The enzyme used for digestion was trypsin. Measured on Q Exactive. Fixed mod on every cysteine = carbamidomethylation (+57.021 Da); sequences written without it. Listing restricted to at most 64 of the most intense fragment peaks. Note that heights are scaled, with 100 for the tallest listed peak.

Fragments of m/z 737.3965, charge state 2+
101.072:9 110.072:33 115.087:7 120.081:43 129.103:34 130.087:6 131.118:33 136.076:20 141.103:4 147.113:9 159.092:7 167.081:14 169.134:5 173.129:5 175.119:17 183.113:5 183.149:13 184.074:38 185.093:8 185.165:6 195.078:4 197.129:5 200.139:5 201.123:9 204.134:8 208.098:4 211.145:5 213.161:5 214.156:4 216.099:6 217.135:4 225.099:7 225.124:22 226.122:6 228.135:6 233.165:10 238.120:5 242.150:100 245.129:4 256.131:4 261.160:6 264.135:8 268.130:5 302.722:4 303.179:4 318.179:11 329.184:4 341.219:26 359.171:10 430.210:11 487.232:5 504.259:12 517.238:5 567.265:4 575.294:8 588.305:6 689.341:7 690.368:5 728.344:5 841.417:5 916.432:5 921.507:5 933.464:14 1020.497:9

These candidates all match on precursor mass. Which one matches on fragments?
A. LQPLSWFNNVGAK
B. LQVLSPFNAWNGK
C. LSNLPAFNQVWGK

B. How many b and y ions match? 2 for A, 10 for B and 3 for C.

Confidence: 99%
Interpreted peaks: 101.072 [Imm-Q], 120.081 [Imm-F], 129.103 [y1-18], 130.087 [y1-17], 147.113 [y1], 159.092 [Imm-W], 167.081 [int SP-18], 173.129 [int LS-28], 183.113 [int LS-18], 185.093 [int SP], 185.165 [int VL-28], 200.139 [int QV-28], 201.123 [int LS], 204.134 [y2], 213.161 [int VL], 214.156 [a2], 217.135 [int PF-28], 225.124 [b2-17], 228.135 [int QV], 242.150 [b2], 245.129 [int PF], 318.179 [y3], 341.219 [b3], 359.171 [int PFN], 430.210 [int PFNA], 487.232 [y4-17], 504.259 [y4], 575.294 [y5], 689.341 [y6], 916.432 [y8-17], 933.464 [y8], 1020.497 [y9]